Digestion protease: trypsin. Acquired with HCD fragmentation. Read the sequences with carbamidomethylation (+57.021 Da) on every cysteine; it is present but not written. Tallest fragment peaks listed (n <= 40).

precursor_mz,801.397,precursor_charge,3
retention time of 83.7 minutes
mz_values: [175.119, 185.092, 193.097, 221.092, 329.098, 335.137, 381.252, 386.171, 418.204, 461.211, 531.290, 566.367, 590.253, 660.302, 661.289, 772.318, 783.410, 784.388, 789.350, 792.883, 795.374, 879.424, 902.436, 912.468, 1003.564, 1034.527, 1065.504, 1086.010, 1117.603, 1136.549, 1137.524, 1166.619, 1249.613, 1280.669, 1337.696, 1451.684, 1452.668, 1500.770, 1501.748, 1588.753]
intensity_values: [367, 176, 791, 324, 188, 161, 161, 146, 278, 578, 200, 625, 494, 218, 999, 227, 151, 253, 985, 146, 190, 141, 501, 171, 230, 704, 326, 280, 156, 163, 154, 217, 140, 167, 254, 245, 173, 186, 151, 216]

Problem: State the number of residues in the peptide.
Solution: 23 residues in total.

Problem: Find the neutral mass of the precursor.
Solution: Take the m/z, subtract 1.00728, multiply what remains by 3, and you get 2401.169 Da.

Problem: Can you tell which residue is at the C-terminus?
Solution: Arginine, i.e. R.

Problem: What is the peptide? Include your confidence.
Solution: GYNPGLLVHSDLAYLQAEGGGDR (confidence 0.99)

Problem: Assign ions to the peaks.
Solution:
175.119: y1
193.097: a2
221.092: b2
335.137: b3
381.252: internal PGLL
386.171: y4-H2O
461.211: y5
590.253: y6
661.289: y7
772.318: y8-NH3
789.350: y8
902.436: y9
1034.527: y20++
1065.504: y10
1136.549: y11
1249.613: y12
1337.696: b13
1451.684: y14
1500.770: b14
1588.753: y15

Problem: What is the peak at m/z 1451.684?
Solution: That's y14 at m/z 1451.684, in other words the last 14 residues (SDLAYLQAEGGGDR), charge 1+.

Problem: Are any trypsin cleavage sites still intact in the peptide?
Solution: Zero.

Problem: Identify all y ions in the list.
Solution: y1, y5, y6, y7, y8, y9, y10, y11, y12, y14, y15 and y20.